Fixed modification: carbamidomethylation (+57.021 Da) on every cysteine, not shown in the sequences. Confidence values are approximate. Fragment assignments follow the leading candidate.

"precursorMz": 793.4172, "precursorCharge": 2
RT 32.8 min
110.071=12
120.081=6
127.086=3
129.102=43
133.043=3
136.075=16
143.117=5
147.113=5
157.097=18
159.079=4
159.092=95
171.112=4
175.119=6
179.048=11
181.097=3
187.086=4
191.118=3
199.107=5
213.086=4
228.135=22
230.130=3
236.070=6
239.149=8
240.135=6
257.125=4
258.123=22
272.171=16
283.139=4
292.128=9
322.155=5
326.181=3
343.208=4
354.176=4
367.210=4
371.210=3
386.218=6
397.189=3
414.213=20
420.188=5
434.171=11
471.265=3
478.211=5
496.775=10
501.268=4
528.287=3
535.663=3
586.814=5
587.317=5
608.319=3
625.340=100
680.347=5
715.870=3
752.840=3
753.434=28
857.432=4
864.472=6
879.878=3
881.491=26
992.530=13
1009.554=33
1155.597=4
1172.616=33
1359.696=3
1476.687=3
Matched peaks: 129.102 is a1 | 136.075 is immonium Y | 157.097 is b1 | 159.092 is immonium W | 175.119 is y1 | 228.135 is b2 | 230.130 is internal-AW-CO | 257.125 is internal-QQ | 258.123 is internal-AW | 272.171 is y2 | 283.139 is internal-PGQ | 292.128 is internal-YQ | 326.181 is y3-NH3 | 343.208 is y3 | 354.176 is internal-PGQA | 386.218 is a3 | 414.213 is b3 | 420.188 is internal-YQQ | 471.265 is y4 | 478.211 is internal-WYQ | 528.287 is y5 | 586.814 is y10++ | 587.317 is y10++ isotope | 608.319 is y6-NH3 | 625.340 is y6 | 753.434 is y7 | 864.472 is y8-NH3 | 881.491 is y8 | 992.530 is y9-NH3 | 1009.554 is y9 | 1155.597 is y10-NH3 | 1172.616 is y10
Top candidate: [+43.0058]-LAWYQQKPGQAPR
Confidence in the match: firm, 99%
Mods: carbamylation on the N-terminus
Calculated mass: 1584.8161 Da
Precursor error: +2.4 ppm
Matched intensity: 78%
Bond coverage: 12 of 12

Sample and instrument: Sample: Homo sapiens. Sample conditions: material: lung tissue; clinical group: adjacent non-tumor lung; method: label-free LC-MS/MS, Q Exactive, basic reversed-phase fractionation; fraction: bRPLC fraction 01. Acquired with HCD fragmentation.